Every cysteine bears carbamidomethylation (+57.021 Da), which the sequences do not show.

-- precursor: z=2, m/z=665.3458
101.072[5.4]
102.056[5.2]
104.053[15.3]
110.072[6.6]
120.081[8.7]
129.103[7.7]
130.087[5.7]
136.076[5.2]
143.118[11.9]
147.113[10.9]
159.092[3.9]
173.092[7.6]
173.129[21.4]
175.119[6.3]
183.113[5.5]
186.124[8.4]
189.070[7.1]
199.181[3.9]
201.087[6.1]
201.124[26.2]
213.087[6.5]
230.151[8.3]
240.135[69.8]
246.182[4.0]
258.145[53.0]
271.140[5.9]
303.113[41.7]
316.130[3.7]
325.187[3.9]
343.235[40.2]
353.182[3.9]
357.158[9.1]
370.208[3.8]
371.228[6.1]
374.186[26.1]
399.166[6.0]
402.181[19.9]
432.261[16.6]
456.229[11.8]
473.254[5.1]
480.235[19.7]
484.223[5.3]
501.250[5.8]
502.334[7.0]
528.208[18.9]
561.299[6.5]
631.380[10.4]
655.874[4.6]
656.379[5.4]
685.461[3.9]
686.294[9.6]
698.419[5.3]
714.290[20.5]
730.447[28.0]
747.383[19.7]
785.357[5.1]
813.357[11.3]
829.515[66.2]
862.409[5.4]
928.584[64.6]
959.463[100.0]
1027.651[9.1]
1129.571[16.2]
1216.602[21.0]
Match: ISGLPDWEWVK
Confidence in the match: almost certain, 99%
Runners-up: none found
Calculated monoisotopic mass: 1328.6765 Da; Precursor mass error: +0.4 ppm; Intensity explained: 54%; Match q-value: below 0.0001; Residues whose order the peaks leave open: none
Fragment ions: imm. E = 102.06, y1-18 = 129.10, y1-17 = 130.09, y1 = 147.11, imm. W = 159.09, a2 = 173.13, b2-18 = 183.11, b2 = 201.12, internal PD = 213.09, a3 = 230.15, b3-18 = 240.14, y2 = 246.18, b3 = 258.15, internal WE = 316.13, a4 = 343.24, b4 = 371.23, internal PDW = 399.17, y3 = 432.26, y7^2+ = 480.24, internal PDWE = 528.21, y4 = 561.30, internal PDWEW = 714.29, y5 = 747.38, internal PDWEWV = 813.36, y6 = 862.41, y7 = 959.46, y9 = 1129.57, y10 = 1216.60

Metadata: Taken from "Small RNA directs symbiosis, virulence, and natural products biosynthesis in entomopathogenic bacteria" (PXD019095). The sample was taken from Photorhabdus laumondii. Proteolysis was carried out with trypsin. The mass spectrometer was Q Exactive.